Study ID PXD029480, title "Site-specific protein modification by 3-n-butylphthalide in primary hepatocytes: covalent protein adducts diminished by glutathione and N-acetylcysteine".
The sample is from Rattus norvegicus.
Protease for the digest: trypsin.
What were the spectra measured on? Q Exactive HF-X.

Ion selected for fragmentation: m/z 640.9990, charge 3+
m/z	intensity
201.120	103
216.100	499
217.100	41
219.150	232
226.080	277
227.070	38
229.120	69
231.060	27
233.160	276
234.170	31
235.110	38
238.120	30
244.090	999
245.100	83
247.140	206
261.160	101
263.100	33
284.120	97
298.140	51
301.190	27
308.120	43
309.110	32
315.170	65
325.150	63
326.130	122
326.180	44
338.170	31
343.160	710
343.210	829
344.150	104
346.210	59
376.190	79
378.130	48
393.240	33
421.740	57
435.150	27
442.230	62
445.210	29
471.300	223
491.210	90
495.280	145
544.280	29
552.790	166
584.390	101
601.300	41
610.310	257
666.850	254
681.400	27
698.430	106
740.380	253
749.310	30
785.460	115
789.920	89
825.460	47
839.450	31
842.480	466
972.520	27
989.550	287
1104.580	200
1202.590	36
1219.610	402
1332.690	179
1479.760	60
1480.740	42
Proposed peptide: NEVVFLDDFGSNLKPAR
Confidence: secure
Other contenders: none
Molecular formula: C86H133N23O27
Precursor mass error: +0.5 ppm
Matched intensity: 83%
Organism: Rattus norvegicus
Precursor neutral mass: 1919.975 Da
Order not shown by the fragments: N1-E2, P15-R17
Fragment annotation:
ion	m/z
y3	343.210
y4	471.300
y5	584.390
y6	698.430
y7	785.460
y7²⁺	393.240
y8	842.480
y8²⁺	421.740
y9	989.550
y9²⁺	495.280
y10	1104.580
y10²⁺	552.790
y11	1219.610
y11²⁺	610.310
y12	1332.690
y12²⁺	666.850
y13	1479.760
y13²⁺	740.380
y14²⁺	789.920
y15²⁺	839.450
b2	244.090
b3	343.160
b4	442.230
y3-NH3	326.180
y6-NH3	681.400
y8-NH3	825.460
y9-NH3	972.520
y10-NH3²⁺	544.280
y11-NH3	1202.590
y11-H2O²⁺	601.300
b2-H2O	226.080
b2-NH3	227.070
b3-H2O	325.150
b3-NH3	326.130
a2	216.100
a3	315.170
internal EV	229.120
internal DD	231.060
internal DF-CO	235.110
internal FL	261.160
internal DF	263.100
internal VVF	346.210
internal DDF	378.130
internal DDFG	435.150
internal FLDD	491.210